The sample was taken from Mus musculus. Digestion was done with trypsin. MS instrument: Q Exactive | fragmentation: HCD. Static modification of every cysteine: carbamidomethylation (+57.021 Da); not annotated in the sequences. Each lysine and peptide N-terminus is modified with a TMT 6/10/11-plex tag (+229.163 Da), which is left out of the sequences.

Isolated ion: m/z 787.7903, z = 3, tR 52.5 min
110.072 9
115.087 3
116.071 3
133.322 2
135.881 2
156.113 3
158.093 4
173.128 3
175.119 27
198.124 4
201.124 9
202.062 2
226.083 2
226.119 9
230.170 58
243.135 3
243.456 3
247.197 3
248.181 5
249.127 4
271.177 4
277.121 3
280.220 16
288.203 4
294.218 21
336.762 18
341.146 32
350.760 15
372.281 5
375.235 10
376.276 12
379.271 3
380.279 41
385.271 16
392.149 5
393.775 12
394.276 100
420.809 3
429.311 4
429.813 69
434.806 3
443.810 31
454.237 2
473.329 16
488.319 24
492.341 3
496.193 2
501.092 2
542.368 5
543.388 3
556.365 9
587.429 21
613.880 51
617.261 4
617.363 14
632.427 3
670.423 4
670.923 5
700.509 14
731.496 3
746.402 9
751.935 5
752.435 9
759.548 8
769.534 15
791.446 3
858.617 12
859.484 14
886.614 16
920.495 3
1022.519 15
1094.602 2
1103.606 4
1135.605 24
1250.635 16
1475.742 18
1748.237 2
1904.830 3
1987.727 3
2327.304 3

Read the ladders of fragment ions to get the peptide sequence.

Precursor record: m/z 787.7903 | charge 3+ | neutral mass 2360.349 Da.

y ladder from the C-terminus, baseline water + proton = 19.018:
y1 175.119: +156.101 = R
y2 288.203: +113.084 = L/I
y3 375.235: +87.032 = S
y4 488.319: +113.084 = L/I
y5 617.363: +129.044 = E
y6 746.402: +129.039 = E
y7 859.484: +113.082 = L/I
y8 1022.519: +163.035 = M(+31.99)
y9 1135.605: +113.086 = L/I
y10 1250.635: +115.030 = D
y12 1475.742: +225.107 = a gap consistent with P + Q
Delta mass, final y ion to intact peptide (MH+): 885.61 = a stretch that the mass alone does not identify

b series, read from the N-terminus, starting from a proton (1.007):
b1 587.429: +586.422 = K(+229.16) with the terminal +229.16
b2 700.509: +113.080 = L/I
b4 886.614: +186.105 = a gap consistent with S + V

Sequence with mass gaps: KL[186.105][225.107]DLM[Dioxidation]LEELSLR. L is written for L/I.

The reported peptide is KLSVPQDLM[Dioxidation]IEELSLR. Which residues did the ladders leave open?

SV accounts for the 186.105 gap (calc. 186.100).
PQ accounts for the 225.107 gap (calc. 225.111).
The whole peptide comes to 2360.339 Da, against 2360.349 measured.

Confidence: probable
What each peak is: 158.093 = y(1)-NH3; 173.128 = int(LS-CO); 175.119 = y(1); 198.124 = int(PQ-CO); 201.124 = int(LS); 226.119 = int(PQ); 230.170 = intact tag; 243.135 = int(IE); 249.127 = int(LM[Dioxidation]-CO); 271.177 = y(2)-NH3; 277.121 = int(LM[Dioxidation]); 288.203 = y(2); 294.218 = b(1)(2+); 341.146 = int(PQD); 350.760 = b(2)(2+); 375.235 = y(3); 385.271 = b(3)-H2O(2+); 392.149 = int(DLM[Dioxidation]); 394.276 = b(3)(2+); 434.806 = b(4)-H2O(2+); 443.810 = b(4)(2+); 488.319 = y(4); 492.341 = b(5)(2+); 556.365 = b(6)(2+); 587.429 = b(1); 613.880 = b(7)(2+); 617.261 = int(PQDLM[Dioxidation]); 617.363 = y(5); 670.423 = b(8)(2+); 670.923 = b(8)(2+) M+1; 700.509 = b(2); 746.402 = y(6); 751.935 = b(9)(2+); 752.435 = b(9)(2+) M+1; 759.548 = a(3); 769.534 = b(3)-H2O; 858.617 = a(4); 859.484 = y(7); 886.614 = b(4); 1022.519 = y(8); 1135.605 = y(9); 1250.635 = y(10); 1475.742 = y(12)